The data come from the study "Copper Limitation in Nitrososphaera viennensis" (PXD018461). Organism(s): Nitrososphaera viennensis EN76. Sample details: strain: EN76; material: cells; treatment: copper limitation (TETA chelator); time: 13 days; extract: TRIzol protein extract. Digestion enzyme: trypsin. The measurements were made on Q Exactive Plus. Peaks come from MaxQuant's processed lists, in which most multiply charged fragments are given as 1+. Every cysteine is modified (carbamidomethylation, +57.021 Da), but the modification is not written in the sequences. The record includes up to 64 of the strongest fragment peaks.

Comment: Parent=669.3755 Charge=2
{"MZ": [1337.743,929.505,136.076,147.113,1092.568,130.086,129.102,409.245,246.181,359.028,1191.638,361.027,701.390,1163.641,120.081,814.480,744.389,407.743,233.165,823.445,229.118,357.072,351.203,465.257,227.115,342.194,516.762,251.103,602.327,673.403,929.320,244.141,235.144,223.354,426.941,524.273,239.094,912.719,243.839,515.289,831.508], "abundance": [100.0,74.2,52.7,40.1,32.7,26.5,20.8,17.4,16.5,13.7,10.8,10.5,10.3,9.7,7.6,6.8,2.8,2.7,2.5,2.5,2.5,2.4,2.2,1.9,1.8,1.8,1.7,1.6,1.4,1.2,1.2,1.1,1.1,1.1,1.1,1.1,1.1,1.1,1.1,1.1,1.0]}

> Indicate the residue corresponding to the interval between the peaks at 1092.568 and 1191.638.
They sit 99.070 apart, and that matches valine (V) (residue mass 99.068).

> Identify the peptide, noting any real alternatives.
SRASLSVLDYVK, very high, 99%

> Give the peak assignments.
129.102 y1-H2O, 130.086 y1-NH3, 136.076 immonium Y, 147.113 y1, 227.115 b2-NH3, 229.118 int(LD), 244.141 b2, 246.181 y2, 342.194 b7-H2O 2+, 351.203 b7 2+, 407.743 b8 2+, 409.245 y3, 465.257 b9 2+, 515.289 b5, 524.273 y4, 602.327 b6, 673.403 a7, 701.390 b7, 814.480 b8, 929.505 b9, 1092.568 b10, 1163.641 a11, 1191.638 b11, 1337.743 precursor